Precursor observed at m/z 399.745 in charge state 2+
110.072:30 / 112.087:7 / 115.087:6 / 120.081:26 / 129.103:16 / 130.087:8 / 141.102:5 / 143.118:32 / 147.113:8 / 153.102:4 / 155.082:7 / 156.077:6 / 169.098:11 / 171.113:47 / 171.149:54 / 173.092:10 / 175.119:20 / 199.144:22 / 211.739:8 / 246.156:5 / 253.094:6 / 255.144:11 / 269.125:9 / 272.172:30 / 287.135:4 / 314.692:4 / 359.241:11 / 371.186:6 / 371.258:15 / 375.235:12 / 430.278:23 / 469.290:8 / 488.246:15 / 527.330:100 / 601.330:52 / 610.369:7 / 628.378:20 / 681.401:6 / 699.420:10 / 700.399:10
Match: VATPAIAR
P(correct): 99%
PTMs: none
Molecular formula: C35H63N11O10
Explained intensity: 48%
Protein: Orotidine 5'-phosphate decarboxylase (pyrF, P25971)
Protein's organism: Bacillus subtilis
Precursor neutral mass: 797.475 Da
Peak labels:
- y1, 175.12
- y2, 246.16
- y3, 359.24
- y4, 430.28
- y5, 527.33
- y6, 628.38
- y6^2, 314.69
- y7, 699.42
- b2, 171.11
- y6-H2O, 610.37
- y7-H2O, 681.40
- b2-H2O, 153.10
- a2, 143.12
- PA-CO internal, 141.10
- AT-H2O internal, 155.08
- PA internal, 169.10
- AT internal, 173.09
- imm R-NH3, 112.09

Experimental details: Species of origin: Bacillus subtilis subsp. subtilis str. 168. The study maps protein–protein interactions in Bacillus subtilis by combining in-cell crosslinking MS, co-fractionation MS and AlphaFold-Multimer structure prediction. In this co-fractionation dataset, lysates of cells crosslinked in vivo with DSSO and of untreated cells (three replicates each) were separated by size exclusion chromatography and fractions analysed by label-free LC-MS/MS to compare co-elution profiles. Sample details: strain: 168. Protease used: trypsin. Spectra from Q Exactive.